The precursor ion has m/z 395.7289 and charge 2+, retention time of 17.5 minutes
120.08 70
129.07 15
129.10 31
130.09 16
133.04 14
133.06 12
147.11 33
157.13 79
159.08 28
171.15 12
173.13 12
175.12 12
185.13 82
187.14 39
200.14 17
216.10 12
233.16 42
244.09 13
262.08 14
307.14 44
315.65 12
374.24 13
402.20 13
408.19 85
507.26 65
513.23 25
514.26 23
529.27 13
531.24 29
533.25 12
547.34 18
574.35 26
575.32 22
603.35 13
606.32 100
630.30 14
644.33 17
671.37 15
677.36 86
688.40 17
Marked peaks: 147.11 (y1); 307.14 (y2); 408.19 (y3); 507.26 (y4); 606.32 (y5); 677.36 (y6); 185.13 (b2); 129.10 (y1-H2O); 130.09 (y1-NH3); 157.13 (a2); 262.08 (internal-TC(+57.02)); 133.04 (Imm-C(cam))
Peptide matches:
* IAVVTC(+57.02)K (0.99)
Modified residues: carbamidomethylation on C6; Calculated mass: 789.4419 Da; Precursor error: +1.8 ppm; Explained intensity: 53%; Bonds covered: 6 of 6; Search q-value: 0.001; Source protein: Protein kinase domain-containing protein (CELE_T12G3.2, D3YT30); Measured neutral mass: 789.443 Da; Residues the ladder does not order: none

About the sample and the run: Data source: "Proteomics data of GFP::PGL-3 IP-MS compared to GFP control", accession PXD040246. Origin (species): Caenorhabditis elegans. The sample: material: embryos; treatment: heat stress (26 °C); extract: GFP-Trap immunoprecipitation. Digestion protease: trypsin. The instrument was Orbitrap Exploris 480, and the fragmentation method was HCD.